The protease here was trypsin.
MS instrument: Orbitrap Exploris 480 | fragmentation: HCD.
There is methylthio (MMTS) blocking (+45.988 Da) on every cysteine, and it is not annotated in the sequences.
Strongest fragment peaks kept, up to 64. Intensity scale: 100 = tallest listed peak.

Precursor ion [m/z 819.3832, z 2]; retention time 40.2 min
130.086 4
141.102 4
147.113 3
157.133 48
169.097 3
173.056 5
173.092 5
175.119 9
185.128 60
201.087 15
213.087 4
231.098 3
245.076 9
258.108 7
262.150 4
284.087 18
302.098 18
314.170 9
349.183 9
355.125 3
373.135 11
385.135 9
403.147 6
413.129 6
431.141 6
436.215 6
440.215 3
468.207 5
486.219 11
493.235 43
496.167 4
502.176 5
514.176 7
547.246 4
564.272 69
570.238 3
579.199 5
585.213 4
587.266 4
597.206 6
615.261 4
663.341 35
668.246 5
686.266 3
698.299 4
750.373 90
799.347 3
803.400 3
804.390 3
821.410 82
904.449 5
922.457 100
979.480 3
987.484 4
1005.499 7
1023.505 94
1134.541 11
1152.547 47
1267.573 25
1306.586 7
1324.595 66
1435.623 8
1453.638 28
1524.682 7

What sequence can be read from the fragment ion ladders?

The precursor has m/z 819.3832 and charge 2+, which gives a neutral mass of 1636.752 Da.

y-ion ladder, read starting at the C-terminus, from H2O plus a proton (19.018):
y1 175.119: +156.101 = R
y2 262.150: +87.031 = S
y3 349.183: +87.033 = S
y4 436.215: +87.032 = S
y5 493.235: +57.020 = G
y6 564.272: +71.037 = A
y7 663.341: +99.069 = V
y8 750.373: +87.032 = S
y9 821.410: +71.037 = A
y10 922.457: +101.047 = T
y11 1023.505: +101.048 = T
y12 1152.547: +129.042 = E
y13 1267.573: +115.026 = D
y14 1324.595: +57.022 = G
y15 1453.638: +129.043 = E
y16 1524.682: +71.044 = A
Last y ion to MH+: 113.08 = L/I

Reading from the N-terminal end, the b series starts at a proton (1.007):
b2 185.128: +184.121 = a gap that could be A + L/I
b3 314.170: +129.042 = E
b5 486.219: +172.049 = a gap that could be D + G
b6 615.261: +129.042 = E

Record: peptide LAEGDETTASVAGSSSR, matched; mass 1636.754 Da, calculated. Caveat: nothing in these steps tells L from I.

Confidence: near certain, 99%
Labelled peaks: a2 = 157.133 | int(GD) = 173.056 | int(TA) = 173.092 | y1 = 175.119 | b2 = 185.128 | int(AE) = 201.087 | int(ET-H2O) = 213.087 | int(ET) = 231.098 | int(DE) = 245.076 | int(AEG) = 258.108 | y2 = 262.150 | int(EGD-H2O) = 284.087 | int(EGD) = 302.098 | b3 = 314.170 | y3 = 349.183 | int(AEGD) = 373.135 | int(GDET) = 403.147 | int(EGDE) = 431.141 | y4 = 436.215 | b5-H2O = 468.207 | b5 = 486.219 | y5 = 493.235 | y6-NH3 = 547.246 | y6 = 564.272 | a6 = 587.266 | b6 = 615.261 | y7 = 663.341 | b7-H2O = 698.299 | y8 = 750.373 | b8-H2O = 799.347 | y9-H2O = 803.400 | y9-NH3 = 804.390 | y9 = 821.410 | y10-H2O = 904.449 | y10 = 922.457 | y11-H2O = 1005.499 | y11 = 1023.505 | y12-H2O = 1134.541 | y12 = 1152.547 | y13 = 1267.573 | y14-H2O = 1306.586 | y14 = 1324.595 | y15-H2O = 1435.623 | y15 = 1453.638 | y16 = 1524.682